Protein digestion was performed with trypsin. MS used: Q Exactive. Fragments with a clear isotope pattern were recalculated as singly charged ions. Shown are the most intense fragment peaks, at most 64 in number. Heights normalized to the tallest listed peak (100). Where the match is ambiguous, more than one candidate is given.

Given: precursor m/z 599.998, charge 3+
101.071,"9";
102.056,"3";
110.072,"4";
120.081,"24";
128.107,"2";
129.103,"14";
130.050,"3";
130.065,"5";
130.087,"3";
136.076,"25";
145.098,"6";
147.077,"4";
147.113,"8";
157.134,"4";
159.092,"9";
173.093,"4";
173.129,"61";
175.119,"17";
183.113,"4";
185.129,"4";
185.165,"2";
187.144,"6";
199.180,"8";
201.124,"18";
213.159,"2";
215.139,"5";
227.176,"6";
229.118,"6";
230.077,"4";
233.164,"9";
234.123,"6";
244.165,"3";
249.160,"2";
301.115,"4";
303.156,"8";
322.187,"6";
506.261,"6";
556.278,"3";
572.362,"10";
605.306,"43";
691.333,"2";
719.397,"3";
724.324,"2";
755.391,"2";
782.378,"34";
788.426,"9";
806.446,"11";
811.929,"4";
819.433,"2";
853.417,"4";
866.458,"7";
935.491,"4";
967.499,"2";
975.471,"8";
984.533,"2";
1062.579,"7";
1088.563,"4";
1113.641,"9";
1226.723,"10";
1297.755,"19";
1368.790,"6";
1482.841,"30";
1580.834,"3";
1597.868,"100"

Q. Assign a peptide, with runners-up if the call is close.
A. TVDNAALLAEIDQLRR
Chance of being right: 99%

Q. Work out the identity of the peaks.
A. 101.07 Q immonium, 102.06 E immonium, 157.13 int(AL-CO), 173.13 a2, 175.12 y1, 183.11 b2-H2O, 185.13 int(AL), 199.18 int(LL-CO), 201.12 b2, 227.18 int(LL), 229.12 int(ID), 230.08 int(DN), 301.12 int(DNA), 572.36 y4, 1113.64 y9, 1226.72 y10, 1297.76 y11, 1368.79 y12, 1482.84 y13, 1580.83 y14-NH3, 1597.87 y14

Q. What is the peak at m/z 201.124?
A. The peak at m/z 201.124 belongs to b2, i.e. the first 2 residues (TV), charge 1+.

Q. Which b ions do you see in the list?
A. b2.

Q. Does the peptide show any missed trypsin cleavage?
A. 1, namely after R15.

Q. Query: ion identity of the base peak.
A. That peak, m/z 1597.868, is y14: the last 14 residues (DNAALLAEIDQLRR), charge 1+.